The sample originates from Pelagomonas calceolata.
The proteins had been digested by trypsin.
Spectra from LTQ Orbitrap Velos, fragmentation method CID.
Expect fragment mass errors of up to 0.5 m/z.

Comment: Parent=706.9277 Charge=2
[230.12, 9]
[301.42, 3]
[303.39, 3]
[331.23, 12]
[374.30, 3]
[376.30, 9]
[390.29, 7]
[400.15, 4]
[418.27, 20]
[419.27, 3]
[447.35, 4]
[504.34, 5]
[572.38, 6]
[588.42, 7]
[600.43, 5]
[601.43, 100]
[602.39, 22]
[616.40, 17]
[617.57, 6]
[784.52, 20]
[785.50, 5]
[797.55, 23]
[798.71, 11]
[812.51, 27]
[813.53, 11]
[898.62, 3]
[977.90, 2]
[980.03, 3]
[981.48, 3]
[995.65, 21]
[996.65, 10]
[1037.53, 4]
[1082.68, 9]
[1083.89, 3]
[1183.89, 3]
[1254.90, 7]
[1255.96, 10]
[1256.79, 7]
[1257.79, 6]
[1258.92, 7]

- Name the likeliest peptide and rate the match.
  [TMT6plex]-TSPTPVPGAK[TMT6plex] (near certain, 99%)

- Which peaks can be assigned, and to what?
  303.39 (a1), 331.23 (b1), 376.30 (y1), 390.29 (a2), 400.15 (b2-H2O), 418.27 (b2), 419.27 (b2 isotope), 447.35 (y2), 504.34 (y3), 588.42 (a4), 601.43 (y4), 602.39 (y4 isotope), 616.40 (b4), 617.57 (b4 isotope), 784.52 (a6), 797.55 (y6), 798.71 (y6 isotope), 812.51 (b6), 813.53 (b6 isotope), 898.62 (y7), 995.65 (y8), 996.65 (y8 isotope), 1037.53 (b9), 1082.68 (y9)